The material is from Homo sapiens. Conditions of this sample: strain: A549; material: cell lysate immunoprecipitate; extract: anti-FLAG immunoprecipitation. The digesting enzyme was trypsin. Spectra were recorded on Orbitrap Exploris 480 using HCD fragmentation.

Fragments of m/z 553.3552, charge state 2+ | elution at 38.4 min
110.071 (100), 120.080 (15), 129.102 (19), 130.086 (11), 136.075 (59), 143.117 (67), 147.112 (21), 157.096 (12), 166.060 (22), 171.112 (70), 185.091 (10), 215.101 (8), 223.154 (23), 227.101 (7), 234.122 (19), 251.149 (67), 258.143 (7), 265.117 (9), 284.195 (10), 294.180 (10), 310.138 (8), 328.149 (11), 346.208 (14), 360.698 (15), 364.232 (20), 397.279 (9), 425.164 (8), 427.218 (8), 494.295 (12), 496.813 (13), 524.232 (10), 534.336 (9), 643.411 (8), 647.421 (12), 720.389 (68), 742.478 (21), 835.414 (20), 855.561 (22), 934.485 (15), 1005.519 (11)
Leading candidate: LHIVALIAQK (almost certain)
Elemental formula: C52H92N14O12
Precursor mass error: -5.5 ppm
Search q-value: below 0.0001
From protein: Cytoskeleton-associated protein 5 (CKAP5, Q14008)
Species: Homo sapiens
Residues whose order the peaks leave open: A8-Q9
Explained peaks:
147.112: y1
346.208: y3
643.411: y6
742.478: y7
855.561: y8
496.813: y9²⁺
251.149: b2
364.232: b3
534.336: b5
647.421: b6
129.102: y1-H2O
130.086: y1-NH3
258.143: y2-NH3
223.154: a2
284.195: int IVA
397.279: int IVAL
110.071: imm. H
Probably mixed in: VAVDPETVFK, 2+, precursor 552.80. Ions: b2 171.112, y2 294.180, y4 494.295, y6 720.389, y7 835.414, y8 934.485, y9 1005.519